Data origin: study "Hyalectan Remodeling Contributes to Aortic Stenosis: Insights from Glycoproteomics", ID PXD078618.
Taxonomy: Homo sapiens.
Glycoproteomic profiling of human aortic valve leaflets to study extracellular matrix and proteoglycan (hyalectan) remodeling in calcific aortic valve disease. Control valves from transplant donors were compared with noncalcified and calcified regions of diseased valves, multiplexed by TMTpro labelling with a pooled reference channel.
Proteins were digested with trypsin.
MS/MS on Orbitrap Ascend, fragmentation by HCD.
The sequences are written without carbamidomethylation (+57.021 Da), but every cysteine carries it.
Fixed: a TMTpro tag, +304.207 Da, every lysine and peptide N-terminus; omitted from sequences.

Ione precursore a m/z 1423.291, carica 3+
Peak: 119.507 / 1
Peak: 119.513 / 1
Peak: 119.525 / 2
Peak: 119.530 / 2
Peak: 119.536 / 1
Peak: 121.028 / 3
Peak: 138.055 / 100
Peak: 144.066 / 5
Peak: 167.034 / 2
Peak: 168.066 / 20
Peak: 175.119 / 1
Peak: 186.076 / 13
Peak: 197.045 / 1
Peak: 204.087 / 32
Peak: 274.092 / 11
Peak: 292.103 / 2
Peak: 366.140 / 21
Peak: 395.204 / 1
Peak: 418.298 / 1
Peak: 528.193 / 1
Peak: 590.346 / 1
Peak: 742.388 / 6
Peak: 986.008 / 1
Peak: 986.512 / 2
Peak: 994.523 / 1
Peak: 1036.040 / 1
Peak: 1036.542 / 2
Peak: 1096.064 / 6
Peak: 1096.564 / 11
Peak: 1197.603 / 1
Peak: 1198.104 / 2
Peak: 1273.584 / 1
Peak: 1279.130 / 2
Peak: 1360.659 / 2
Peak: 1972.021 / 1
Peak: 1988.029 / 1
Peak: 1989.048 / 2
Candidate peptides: {"LAN(HexNAc5Hex6NeuAc1)LTQGEDQYYLR picked at isotope +1": "90%"}
Modifications: an N-glycan of composition HexNAc5Hex6NeuAc1 on N3
Elemental formula: C169[13C]7H281N27[15N]2O91
Monoisotopic mass: 4265.8428 Da
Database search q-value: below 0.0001
Species: Homo sapiens
Precursor neutral mass: 4266.851 Da (M+1 peak)
Order taken from the database: A2-D9, Q10-L13
Peak assignments:
ion	m/z
y1	175.119
y5	742.388
b1	418.298
HexNAc fragment	138.055
HexNAc fragment	144.066
HexNAc-2H2O	168.066
HexNAc-H2O	186.076
HexNAc	204.087
NeuAc-H2O	274.092
NeuAc	292.103
HexHexNAc	366.140
Hex2HexNAc	528.193
Y0^2	994.523
Y1^2	1096.064
Y2^2	1197.603
Y0	1988.029
Y1^2 13C	1096.564
Y2^2 13C	1198.104
Y0 13C	1989.048